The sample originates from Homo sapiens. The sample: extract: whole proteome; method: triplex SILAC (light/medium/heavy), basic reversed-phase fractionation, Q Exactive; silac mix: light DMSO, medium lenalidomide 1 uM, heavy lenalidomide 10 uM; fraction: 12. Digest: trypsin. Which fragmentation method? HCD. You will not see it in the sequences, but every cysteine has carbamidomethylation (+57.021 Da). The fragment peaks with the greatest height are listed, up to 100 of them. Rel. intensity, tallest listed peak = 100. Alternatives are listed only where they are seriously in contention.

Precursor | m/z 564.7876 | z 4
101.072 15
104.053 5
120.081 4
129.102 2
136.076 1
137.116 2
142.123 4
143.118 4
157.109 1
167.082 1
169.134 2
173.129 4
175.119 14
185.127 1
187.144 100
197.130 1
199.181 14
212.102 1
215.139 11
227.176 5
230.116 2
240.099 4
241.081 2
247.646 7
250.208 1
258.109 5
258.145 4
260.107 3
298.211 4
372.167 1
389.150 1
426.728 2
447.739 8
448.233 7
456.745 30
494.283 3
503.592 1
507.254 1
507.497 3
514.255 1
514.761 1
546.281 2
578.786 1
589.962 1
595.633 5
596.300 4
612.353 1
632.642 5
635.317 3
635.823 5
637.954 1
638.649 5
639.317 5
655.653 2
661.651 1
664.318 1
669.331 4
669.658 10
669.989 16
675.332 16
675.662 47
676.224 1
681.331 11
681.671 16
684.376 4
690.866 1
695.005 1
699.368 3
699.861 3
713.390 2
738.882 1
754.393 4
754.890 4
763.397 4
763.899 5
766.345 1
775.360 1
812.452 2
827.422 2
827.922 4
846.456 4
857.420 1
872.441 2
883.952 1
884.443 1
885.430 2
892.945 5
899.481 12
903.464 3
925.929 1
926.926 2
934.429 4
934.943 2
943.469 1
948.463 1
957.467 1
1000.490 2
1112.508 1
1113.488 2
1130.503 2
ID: TIQEMQQKLEDFRDYRR (very strong, 99%)
PTMs: none; Calculated mass: 2255.1117 Da; Bond coverage: 12 of 16; Protein match: Alpha-actinin-4 (ACTN4, O43707); Residues: 324-340; Measured neutral mass: 2255.121 Da; Residues whose order the peaks leave open: T1-I2, F12-D14, Y15-R16
What each peak is: 101.072: Q immonium, 104.053: M immonium, 120.081: F immonium, 136.076: Y immonium, 157.109: y1-H2O, 175.119: y1, 187.144: a2, 197.130: b2-H2O, 215.139: b2, 240.099: internal QE-H2O, 247.646: y3++, 258.109: internal QE, 260.107: internal MQ, 389.150: internal QEM, 447.739: y6-H2O++, 448.233: y6-NH3++, 456.745: y6++, 494.283: y3, 514.255: y7++, 514.761: y7++ 13C, 578.786: y8++, 595.633: y13+++, 635.317: y9++, 635.823: y9++ 13C, 638.649: y14+++, 664.318: b11-NH3++, 681.331: y15+++, 681.671: y15+++ 13C, 699.368: y10++, 754.393: y11-H2O++, 754.890: y11-NH3++, 763.397: y11++, 763.899: y11++ 13C, 827.422: y12++, 883.952: y13-H2O++, 884.443: y13-NH3++, 892.945: y13++, 948.463: y14-H2O++, 957.467: y14++